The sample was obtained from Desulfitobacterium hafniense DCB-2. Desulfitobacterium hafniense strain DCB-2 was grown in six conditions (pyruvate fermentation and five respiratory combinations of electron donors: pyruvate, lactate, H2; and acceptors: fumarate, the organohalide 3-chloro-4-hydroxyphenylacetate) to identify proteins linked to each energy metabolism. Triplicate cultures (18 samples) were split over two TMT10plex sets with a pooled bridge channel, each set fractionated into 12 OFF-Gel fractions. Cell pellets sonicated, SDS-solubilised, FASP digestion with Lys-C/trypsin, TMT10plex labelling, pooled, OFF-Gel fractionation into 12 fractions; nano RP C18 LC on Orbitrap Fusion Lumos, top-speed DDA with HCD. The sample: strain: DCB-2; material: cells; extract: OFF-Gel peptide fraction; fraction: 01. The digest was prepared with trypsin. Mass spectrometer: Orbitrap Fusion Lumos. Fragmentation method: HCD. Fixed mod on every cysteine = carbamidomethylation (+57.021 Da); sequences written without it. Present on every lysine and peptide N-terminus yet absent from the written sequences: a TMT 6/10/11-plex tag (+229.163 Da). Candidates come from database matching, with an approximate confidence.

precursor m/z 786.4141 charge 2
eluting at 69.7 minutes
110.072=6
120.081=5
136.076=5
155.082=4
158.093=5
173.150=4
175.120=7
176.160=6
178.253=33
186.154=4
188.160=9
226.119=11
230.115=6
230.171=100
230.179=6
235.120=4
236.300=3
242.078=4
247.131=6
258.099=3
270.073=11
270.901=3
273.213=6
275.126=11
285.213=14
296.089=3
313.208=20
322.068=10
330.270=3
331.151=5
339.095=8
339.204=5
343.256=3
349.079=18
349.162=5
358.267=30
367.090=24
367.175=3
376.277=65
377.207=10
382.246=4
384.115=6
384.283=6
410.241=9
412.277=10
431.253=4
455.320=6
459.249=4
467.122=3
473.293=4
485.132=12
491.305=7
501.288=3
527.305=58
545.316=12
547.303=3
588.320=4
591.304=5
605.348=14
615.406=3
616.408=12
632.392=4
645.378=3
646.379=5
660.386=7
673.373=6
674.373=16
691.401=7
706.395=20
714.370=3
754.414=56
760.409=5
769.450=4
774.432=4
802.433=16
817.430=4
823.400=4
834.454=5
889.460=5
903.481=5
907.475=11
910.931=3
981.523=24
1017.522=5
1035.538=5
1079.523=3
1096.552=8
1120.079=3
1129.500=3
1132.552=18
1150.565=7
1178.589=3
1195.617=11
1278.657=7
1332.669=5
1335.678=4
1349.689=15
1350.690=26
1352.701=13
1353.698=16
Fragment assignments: 376.277 (y1 +K), 491.305 (y2 +D), 605.348 (y3 +N), 706.395 (y4 +T), 834.454 (y5 +Q), 981.523 (y6 +F), 1096.552 (y7 +D), 1195.617 (y8 +V), 377.207 (b1 +M[Oxidation]), 591.304 (b3 +VD), 358.267 (y1-H2O), 473.293 (y2-H2O), 588.320 (y3-NH3), 817.430 (y5-NH3), 1079.523 (y7-NH3), 1178.589 (y8-NH3), 412.277 (b2-CH4SO), 527.305 (b3-CH4SO), 674.373 (b4-CH4SO), 802.433 (b5-CH4SO), 903.481 (b6-CH4SO), 1017.522 (b7-CH4SO), 1132.552 (b8-CH4SO), 754.414 (prec-CH4SO++), 120.081 (Imm-F), 230.171 (cleaved tag)
Proposed sequence: M[Oxidation]VDFQTNDK (confidence 99%)
PTMs: oxidation on M1 | Theoretical neutral mass: 1570.8067 Da | Error: +4.4 ppm | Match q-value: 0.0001 | Protein: CoA-substrate-specific enzyme activase (Dhaf_4398, B8FVK1) | Position in protein: 125-133 | Protein's organism: Desulfitobacterium hafniense | Neutral mass: 1570.814 Da | Order not fixed by the main ion series: none